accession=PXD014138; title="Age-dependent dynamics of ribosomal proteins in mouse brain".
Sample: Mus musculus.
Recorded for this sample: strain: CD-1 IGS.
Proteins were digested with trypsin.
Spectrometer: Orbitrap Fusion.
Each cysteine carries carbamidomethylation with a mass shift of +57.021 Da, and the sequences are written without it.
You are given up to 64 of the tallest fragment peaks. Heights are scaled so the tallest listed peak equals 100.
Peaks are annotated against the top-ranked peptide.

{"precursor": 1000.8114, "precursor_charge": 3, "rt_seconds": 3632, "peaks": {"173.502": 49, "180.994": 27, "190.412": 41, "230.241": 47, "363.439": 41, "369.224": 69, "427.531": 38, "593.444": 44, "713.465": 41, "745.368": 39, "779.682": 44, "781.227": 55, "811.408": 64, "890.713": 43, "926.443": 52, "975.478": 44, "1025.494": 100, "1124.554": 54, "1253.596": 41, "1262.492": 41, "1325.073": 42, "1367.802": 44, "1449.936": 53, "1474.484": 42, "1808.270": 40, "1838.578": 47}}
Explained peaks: 369.22 = y3, 811.41 = y7, 926.44 = y8, 1025.49 = y9, 1124.55 = y10, 1253.60 = y11
Likeliest peptide: ATDSGQPPLHEDTEVAVEVVDVNDNPPR
Confidence: uncertain
Other candidates: none in contention